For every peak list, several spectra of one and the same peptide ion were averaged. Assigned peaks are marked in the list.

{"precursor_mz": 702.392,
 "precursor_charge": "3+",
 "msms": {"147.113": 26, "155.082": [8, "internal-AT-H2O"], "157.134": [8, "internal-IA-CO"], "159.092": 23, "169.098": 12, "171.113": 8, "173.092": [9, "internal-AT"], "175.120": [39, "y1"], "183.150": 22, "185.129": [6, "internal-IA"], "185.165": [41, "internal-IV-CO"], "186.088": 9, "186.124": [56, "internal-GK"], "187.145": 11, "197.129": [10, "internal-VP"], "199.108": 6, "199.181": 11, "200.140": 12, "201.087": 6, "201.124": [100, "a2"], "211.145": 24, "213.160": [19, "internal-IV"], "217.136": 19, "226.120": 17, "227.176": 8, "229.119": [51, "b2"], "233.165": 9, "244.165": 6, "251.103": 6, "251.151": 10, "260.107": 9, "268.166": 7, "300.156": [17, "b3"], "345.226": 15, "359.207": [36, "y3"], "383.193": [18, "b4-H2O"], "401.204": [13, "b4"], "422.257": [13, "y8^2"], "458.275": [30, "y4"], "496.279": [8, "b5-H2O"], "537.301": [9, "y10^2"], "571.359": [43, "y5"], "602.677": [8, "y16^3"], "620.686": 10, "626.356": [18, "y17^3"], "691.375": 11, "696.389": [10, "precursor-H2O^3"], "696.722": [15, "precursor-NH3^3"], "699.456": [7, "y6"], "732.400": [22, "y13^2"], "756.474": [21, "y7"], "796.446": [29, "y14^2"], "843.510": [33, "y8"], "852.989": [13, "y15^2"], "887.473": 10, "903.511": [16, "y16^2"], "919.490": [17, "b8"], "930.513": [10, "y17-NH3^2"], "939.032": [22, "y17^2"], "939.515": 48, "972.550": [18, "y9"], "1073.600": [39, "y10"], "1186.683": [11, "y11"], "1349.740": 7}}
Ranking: {"DIATLKNYITESGKIVPSR": "high"}
Formula: C93H157N25O30
Backbone bonds with an ion: 15 of 18
Protein match: Small ribosomal subunit protein bS18 (rpsR, P0A7T7)
Organism: Escherichia coli
Stretches of unproven order: D1-I2, N7-Y8, P17-S18

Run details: The sample is from Escherichia coli. How were the ions fragmented? By HCD.